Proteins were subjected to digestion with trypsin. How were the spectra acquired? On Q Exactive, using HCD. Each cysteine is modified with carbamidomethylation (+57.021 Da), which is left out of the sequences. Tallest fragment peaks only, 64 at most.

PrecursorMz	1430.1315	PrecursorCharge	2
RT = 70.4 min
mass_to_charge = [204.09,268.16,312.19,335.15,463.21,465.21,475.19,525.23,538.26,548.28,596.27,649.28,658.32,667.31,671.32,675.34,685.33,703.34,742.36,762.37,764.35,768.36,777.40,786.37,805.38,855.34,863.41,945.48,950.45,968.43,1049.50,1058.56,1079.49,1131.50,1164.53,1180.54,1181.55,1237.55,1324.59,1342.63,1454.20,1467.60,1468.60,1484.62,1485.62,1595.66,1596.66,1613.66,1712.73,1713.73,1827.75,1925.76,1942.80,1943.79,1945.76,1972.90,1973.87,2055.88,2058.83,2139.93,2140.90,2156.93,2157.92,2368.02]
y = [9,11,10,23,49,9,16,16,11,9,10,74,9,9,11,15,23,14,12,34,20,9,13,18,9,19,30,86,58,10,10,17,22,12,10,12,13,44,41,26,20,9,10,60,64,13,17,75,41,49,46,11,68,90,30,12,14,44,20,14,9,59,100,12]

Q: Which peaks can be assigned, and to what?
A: int. GPI (268.16), int. PIT (312.19), y2 (335.15), y3 (463.21), b6-H2O (475.19), y4 (649.28), a8 (675.34), b8-H2O (685.33), b8 (703.34), y5 (762.37), b9-H2O (786.37), y6 (863.41), y7 (950.45), y8 (1079.49), y9 (1180.54), y10 (1237.55), y11 (1324.59), y12-NH3 (1467.60), y12-NH3 13C (1468.60), y12 (1484.62), y12 13C (1485.62), y13-H2O (1595.66), y13-H2O 13C (1596.66), y13 (1613.66), y14 (1712.73), y14 13C (1713.73), y15 (1827.75), y16-NH3 (1925.76), y17 (2055.88), y18 (2156.93), y18 13C (2157.92)

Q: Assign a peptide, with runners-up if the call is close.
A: FGSGSGPITLDDVECSGTESTLWQCR 99%

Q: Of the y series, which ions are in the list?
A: y2, y3, y4, y5, y6, y7, y8, y9, y10, y11, y12, y13, y14, y15, y17 and y18.

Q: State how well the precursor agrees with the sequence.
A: Taking 1430.1316 as the calculated m/z, the error equals -0.1 ppm.